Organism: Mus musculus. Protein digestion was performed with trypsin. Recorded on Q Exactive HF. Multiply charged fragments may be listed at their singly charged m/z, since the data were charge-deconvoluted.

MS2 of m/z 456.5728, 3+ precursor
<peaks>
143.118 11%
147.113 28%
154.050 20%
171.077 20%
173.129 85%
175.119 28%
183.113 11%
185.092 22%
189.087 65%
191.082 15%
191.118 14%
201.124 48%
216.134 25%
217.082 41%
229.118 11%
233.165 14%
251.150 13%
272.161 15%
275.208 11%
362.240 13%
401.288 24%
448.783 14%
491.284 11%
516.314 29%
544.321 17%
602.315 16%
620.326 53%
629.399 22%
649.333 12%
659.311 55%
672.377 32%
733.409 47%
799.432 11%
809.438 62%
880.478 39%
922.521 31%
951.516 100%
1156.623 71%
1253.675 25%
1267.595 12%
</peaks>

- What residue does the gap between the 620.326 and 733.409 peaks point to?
  gap=113.083; residue=leucine or isoleucine (L/I); residue mass=113.084

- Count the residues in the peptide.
  Peptide length = 12 residues.

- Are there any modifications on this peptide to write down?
  Nope.

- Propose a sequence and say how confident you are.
  SESIAFIEESKK - firm, 99%

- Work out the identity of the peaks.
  {"951.52": "y8", "189.09": "a2", "620.33": "y5", "733.41": "y6", "217.08": "b2", "880.48": "y7", "147.11": "y1", "602.32": "y5-H2O", "272.16": "int SIA", "362.24": "y3", "491.28": "y4", "275.21": "y2"}